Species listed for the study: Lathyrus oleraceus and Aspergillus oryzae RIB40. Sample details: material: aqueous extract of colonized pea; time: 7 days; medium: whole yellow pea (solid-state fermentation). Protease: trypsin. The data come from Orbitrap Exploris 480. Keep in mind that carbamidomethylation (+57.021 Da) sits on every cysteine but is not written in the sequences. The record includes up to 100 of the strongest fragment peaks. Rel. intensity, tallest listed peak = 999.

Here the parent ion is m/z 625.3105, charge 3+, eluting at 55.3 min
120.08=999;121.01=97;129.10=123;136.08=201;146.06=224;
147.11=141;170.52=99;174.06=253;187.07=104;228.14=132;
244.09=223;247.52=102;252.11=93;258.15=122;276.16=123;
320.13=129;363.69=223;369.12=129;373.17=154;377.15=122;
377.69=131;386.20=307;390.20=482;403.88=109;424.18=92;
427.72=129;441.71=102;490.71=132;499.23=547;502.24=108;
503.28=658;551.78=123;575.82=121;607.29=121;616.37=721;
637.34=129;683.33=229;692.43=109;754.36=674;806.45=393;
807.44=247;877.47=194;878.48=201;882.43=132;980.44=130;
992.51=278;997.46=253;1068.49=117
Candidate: FGLHNGGAQDAW[+3.9949]LLNEK
Confidence: fairly high, 90%
Modifications: oxidation to kynurenine on W12
Share of listed intensity explained: 70%
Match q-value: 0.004
Protein match: DNA, SC005 (AO090005001347, Q2UQ90)
Taxon: Aspergillus oryzae
Stretches of unproven order: F1-G7
Assignments:
120.08 → imm. F
616.37 → y5
754.36 → b8
503.28 → y4
499.23 → b10²⁺
390.20 → y3
806.45 → y6
992.51 → y8
997.46 → b10
683.33 → b7
244.09 → int. QD
878.48 → y7 M+1
877.47 → y7
373.17 → y3-NH3
147.11 → y1
490.71 → b10-NH3²⁺
882.43 → b9
228.14 → int. LN
377.69 → b8²⁺
276.16 → y2
129.10 → y1-H2O
551.78 → y9-H2O²⁺
258.15 → y2-H2O
1068.49 → b11
187.07 → int. DA
441.71 → b9²⁺
252.11 → int. HN